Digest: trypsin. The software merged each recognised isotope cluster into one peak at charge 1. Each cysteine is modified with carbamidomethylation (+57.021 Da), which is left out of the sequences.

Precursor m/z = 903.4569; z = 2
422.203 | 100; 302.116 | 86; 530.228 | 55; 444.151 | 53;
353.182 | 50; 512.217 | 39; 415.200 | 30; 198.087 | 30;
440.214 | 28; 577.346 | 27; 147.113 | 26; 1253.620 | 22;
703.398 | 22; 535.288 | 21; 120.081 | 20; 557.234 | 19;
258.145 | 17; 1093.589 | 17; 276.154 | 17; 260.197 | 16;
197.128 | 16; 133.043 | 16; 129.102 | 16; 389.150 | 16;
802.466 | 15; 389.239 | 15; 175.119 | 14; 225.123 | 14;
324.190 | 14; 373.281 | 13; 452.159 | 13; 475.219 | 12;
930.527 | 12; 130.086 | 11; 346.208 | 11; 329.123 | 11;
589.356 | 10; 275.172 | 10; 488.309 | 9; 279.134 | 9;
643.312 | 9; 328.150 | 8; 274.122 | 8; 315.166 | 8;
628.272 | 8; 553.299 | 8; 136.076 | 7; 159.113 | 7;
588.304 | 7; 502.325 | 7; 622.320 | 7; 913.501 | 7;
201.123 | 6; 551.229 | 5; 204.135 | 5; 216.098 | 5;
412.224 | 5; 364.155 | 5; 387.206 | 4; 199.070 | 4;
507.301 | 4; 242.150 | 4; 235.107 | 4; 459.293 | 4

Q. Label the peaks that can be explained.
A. 147.113 y1 +K, 276.154 y2 +E, 389.239 y3 +I, 502.325 y4 +L, 589.356 y5 +S, 703.398 y6 +N, 802.466 y7 +V, 930.527 y8 +Q, 1093.589 y9 +Y, 1253.620 y10 +C, 225.123 b2 +(pyro)-QI, 353.182 b3 +Q, 440.214 b4 +S, 553.299 b5 +L, 129.102 y1-H2O, 130.086 y1-NH3, 258.145 y2-H2O, 913.501 y8-NH3, 422.203 b4-H2O, 535.288 b5-H2O, 197.128 a2, 198.087 internal QS-H2O, 201.123 internal SL, 216.098 internal QS, 242.150 internal IQ, 274.122 internal LC, 315.166 internal NSL, 452.159 internal CYQ, 551.229 internal CYQV, 133.043 C(cam) immonium, 136.076 Y immonium

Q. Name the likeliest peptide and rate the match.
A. (pyro)-QIQSLCYQVNSLIEK, probability 0.99